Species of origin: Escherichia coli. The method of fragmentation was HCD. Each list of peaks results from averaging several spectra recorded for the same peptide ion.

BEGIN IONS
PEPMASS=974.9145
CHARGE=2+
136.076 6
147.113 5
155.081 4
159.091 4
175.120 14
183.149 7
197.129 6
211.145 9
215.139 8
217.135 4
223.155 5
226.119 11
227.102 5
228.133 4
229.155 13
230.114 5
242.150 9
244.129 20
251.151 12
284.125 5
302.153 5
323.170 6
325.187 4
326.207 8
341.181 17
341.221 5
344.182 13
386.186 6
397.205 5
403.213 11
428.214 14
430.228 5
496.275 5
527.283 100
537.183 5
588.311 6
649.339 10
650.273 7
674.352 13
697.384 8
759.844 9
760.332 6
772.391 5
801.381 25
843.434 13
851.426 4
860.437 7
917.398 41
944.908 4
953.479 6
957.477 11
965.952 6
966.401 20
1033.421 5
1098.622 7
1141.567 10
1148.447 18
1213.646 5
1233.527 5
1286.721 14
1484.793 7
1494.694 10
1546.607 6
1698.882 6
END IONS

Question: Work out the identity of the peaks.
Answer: 159.091 = immonium W | 175.120 = y1+ | 386.186 = y3-NH3+ | 403.213 = y3+ | 759.844 = y11++ | 801.381 = y6+ | 917.398 = y13++ | 966.401 = precursor-NH3++ | 1033.421 = b7+ | 1148.447 = b8+ | 1233.527 = y9+ | 1546.607 = b11+

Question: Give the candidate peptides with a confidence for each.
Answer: DWEREWMDNFHPMR (confidence 99%)

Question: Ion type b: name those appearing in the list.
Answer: b7, b8 and b11.

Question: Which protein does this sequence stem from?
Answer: Ribosomal protein L11 methyltransferase (prmA, P0A8T1), residues 94 to 107.

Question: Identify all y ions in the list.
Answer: y1, y3, y6, y9, y11 and y13.

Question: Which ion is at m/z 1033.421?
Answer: Ion: b7+. m/z: 1033.421. Corresponds to the first 7 residues (DWEREWM), charge 1+.